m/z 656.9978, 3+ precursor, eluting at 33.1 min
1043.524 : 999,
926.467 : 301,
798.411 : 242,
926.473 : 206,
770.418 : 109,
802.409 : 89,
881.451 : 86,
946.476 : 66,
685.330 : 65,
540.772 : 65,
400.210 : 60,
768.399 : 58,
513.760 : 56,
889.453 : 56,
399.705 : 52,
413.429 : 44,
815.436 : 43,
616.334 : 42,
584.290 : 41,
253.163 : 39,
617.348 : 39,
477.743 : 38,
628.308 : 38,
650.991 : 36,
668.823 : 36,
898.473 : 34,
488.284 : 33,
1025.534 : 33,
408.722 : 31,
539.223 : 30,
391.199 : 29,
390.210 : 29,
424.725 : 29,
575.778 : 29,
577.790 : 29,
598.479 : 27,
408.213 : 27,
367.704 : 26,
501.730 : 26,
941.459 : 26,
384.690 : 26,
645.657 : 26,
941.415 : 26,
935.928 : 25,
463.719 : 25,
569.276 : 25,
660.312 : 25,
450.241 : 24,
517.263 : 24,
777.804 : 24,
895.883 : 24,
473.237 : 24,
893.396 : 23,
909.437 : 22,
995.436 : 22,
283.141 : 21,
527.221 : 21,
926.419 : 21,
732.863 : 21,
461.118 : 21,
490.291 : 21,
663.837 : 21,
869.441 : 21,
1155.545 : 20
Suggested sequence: ASTRPDGLQPGSWQAELR, probability 0.99
PTMs: none; Monoisotopic mass: 1967.9813 Da; Matched intensity: 65%; Bonds covered: 9 of 17; Protein: Zinc ribbon domain protein (CCNA_02211, A0A0H3CA43); Protein positions: 207-224; Precursor neutral mass: 1967.972 Da; Residues whose order the peaks leave open: A1-D6, A15-R18
Ions assigned:
283.141,int QPG
391.199,b_8-NH3++
399.705,b_8++
488.284,y_4
513.760,y_9-NH3++
540.772,b_11++
575.778,b_12-NH3++
577.790,y_10-NH3++
584.290,b_12++
616.334,y_5
628.308,b_6
650.991,precursor-H2O+++
668.823,b_13-NH3++
685.330,b_7
770.418,a_8
798.411,b_8
802.409,y_6
889.453,y_7
898.473,a_9
909.437,b_9-NH3
926.467,b_9
946.476,y_8
1025.534,y_9-H2O
1043.524,y_9

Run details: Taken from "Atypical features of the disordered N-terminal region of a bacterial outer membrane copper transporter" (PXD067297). Taxon: Caulobacter vibrioides NA1000. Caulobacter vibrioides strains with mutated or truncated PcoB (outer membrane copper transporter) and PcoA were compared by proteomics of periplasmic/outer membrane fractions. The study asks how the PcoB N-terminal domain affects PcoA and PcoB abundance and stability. Experimental condition: strain: NA1000; medium: PYE. The proteins were cleaved with trypsin. Analysis was carried out on timsTOF Pro.